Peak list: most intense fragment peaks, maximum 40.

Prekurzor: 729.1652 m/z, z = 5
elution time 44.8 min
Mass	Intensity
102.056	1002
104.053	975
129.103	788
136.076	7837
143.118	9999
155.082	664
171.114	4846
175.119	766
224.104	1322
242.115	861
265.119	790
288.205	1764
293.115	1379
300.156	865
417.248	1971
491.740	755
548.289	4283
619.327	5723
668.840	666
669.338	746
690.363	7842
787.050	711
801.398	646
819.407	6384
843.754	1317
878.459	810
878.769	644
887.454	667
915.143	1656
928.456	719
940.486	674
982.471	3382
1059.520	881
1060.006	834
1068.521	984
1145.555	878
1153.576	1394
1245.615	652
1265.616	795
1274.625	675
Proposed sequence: AVEANIFHMGEEDLGKHGIGSLPGSLYEAAMELR
How sure: 90%
PTMs: none; Calculated monoisotopic mass: 3640.7654 Da; Bonds covered: 11 of 33; From protein: Glutamine synthetase, type I (glnA, Q725N2); Protein positions: 370-403; Taxon: Nitratidesulfovibrio vulgaris; Order taken from the database: A1-V2, A4-L22, P23-L26
Fragment matches:
- imm(E), 102.056
- imm(M), 104.053
- imm(Y), 136.076
- a2, 143.118
- internal PG, 155.082
- b2, 171.114
- y1, 175.119
- internal PGS-H2O, 224.104
- internal PGS, 242.115
- internal YE-CO, 265.119
- y2, 288.205
- internal YE, 293.115
- b3, 300.156
- y3, 417.248
- y8++, 491.740
- y4, 548.289
- y5, 619.327
- y12++, 668.840
- y31^5, 669.338
- y6, 690.363
- y7-H2O, 801.398
- y7, 819.407
- b26+++, 887.454
- y8, 982.471
- b22++, 1153.576
- b25-NH3++, 1265.616

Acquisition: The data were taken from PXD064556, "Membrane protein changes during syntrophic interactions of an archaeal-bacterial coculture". Species in the dataset: Nitratidesulfovibrio vulgaris str. Hildenborough and Methanococcus maripaludis S2. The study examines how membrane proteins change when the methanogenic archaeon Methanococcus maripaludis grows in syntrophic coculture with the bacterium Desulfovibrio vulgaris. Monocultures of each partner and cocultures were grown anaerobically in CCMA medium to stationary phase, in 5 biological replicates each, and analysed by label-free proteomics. Recorded for this sample: material: whole cells; medium: CCMA medium, anaerobic, 37 °C; time: stationary phase. Peptides were generated by digestion with trypsin. Spectra from Orbitrap Exploris 480, fragmentation method HCD.